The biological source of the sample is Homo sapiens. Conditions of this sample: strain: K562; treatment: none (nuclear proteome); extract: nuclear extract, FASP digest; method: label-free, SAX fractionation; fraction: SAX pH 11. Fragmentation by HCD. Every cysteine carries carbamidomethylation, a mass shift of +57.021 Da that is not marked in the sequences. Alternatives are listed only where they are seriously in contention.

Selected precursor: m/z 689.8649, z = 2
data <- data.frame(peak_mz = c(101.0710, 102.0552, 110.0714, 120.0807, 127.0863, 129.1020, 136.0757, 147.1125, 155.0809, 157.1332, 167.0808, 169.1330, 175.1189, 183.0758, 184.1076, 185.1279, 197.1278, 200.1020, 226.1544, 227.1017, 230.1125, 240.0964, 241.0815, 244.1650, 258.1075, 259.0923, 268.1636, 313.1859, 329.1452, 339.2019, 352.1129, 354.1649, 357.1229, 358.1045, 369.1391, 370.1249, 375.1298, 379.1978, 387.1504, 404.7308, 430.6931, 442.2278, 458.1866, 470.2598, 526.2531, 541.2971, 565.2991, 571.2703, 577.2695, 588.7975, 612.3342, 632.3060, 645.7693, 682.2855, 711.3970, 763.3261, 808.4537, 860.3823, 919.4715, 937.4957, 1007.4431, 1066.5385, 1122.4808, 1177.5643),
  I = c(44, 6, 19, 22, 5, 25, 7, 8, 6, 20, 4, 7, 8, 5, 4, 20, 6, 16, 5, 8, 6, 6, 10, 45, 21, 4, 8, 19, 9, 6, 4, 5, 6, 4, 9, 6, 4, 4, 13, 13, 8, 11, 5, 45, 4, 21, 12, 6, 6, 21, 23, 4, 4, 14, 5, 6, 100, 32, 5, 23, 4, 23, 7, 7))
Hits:
1. LAQEEPVAAPEPK, very high, 99%
Chemical formula: C61H99N15O21; Error: +0.9 ppm; Bonds covered: 10 of 12; From protein: Serine/arginine repetitive matrix protein 1 (SRRM1, Q8IYB3); Protein's organism: Homo sapiens; Order not shown by the fragments: L1-A2, P10-E11
Assigned peaks: 808.4537 (y8) | 244.1650 (y2) | 470.2598 (y4) | 101.0710 (imm. Q) | 129.1020 (y1-H2O) | 612.3342 (y6) | 1066.5385 (y10) | 937.4957 (y9) | 588.7975 (y11-H2O^2+) | 258.1075 (internal QE) | 541.2971 (y5) | 157.1332 (a2) | 185.1279 (b2) | 313.1859 (b3) | 200.1020 (internal AQ) | 387.1504 (internal QEE) | 404.7308 (y8^2+) | 565.2991 (internal PVAAPE) | 442.2278 (b4) | 241.0815 (internal EE-H2O) | 369.1391 (internal QEE-H2O) | 329.1452 (internal AQE) | 227.1017 (internal EP) | 268.1636 (internal PVA) | 147.1125 (y1) | 169.1330 (internal PV-CO) | 1177.5643 (y11-NH3) | 240.0964 (internal QE-H2O) | 571.2703 (b5) | 339.2019 (internal PVAA) | 102.0552 (imm. E) | 230.1125 (internal QE-CO) | 197.1278 (internal PV) | 458.1866 (internal AQEE) | 226.1544 (y2-H2O) | 711.3970 (y7) | 259.0923 (internal EE)